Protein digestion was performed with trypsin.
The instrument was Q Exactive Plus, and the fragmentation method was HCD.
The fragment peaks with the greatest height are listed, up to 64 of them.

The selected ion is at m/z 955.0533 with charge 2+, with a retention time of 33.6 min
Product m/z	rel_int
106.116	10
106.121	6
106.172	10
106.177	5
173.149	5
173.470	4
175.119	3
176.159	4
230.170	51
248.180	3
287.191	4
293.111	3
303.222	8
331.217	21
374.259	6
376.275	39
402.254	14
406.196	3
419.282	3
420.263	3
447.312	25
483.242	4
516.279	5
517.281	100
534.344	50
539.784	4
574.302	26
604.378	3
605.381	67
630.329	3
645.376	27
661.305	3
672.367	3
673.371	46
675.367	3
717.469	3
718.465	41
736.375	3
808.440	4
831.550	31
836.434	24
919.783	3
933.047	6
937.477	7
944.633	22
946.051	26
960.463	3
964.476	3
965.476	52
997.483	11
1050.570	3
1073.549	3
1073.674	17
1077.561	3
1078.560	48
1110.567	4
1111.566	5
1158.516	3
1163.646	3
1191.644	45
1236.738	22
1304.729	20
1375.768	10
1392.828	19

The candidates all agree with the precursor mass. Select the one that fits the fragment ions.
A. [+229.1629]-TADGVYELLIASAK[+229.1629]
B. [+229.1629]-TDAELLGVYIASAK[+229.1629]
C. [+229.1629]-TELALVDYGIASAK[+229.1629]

A, sequence [+229.1629]-TADGVYELLIASAK[+229.1629]. Matches (b and y ions) = 21 for A, 11 for B and 9 for C.

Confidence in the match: 99%
Peak identities:
517.281,b3+
605.381,y4+
965.476,b7+
230.170,cleaved tag
534.344,y3+
1078.560,b8+
673.371,b5+
1191.644,b9+
718.465,y5+
376.275,y1+
831.550,y6+
645.376,a5+
574.302,b4+
946.051,p-H2O++
447.312,y2+
836.434,b6+
1236.738,y9+
944.633,y7+
331.217,b1+
1304.729,b10+
1392.828,y11+
1073.674,y8+
402.254,b2+
1375.768,b11+
303.222,a1+
937.477,a7+
374.259,a2+
808.440,a6+
293.111,internal YE
1163.646,a9+
406.196,internal YEL
1050.570,a8+